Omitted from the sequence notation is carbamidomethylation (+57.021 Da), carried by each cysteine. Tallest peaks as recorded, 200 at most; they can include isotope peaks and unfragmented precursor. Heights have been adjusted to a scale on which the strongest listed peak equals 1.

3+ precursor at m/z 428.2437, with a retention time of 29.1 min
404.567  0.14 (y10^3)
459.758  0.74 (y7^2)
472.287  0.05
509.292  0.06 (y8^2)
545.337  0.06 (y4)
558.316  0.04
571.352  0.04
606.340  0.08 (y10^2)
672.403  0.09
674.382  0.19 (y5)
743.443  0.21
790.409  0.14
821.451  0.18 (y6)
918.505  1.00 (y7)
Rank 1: APPVPFEEIRK
Assignment confidence: confident
Modified residues: none
Formula: C60H95N15O16
Precursor mass error: +0.9 ppm
Cleavages seen: 6 of 10
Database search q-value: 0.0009
Observed mass: 1281.709 Da
Residues whose order the peaks leave open: E8-K11

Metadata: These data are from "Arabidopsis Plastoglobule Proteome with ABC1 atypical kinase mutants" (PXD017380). The sample was obtained from Arabidopsis thaliana. Sample conditions: strain: Col-0; time: 2.5 weeks growth; medium: soil, 16 hour photoperiod. Proteins were subjected to digestion with trypsin. The spectra were recorded on Q Exactive.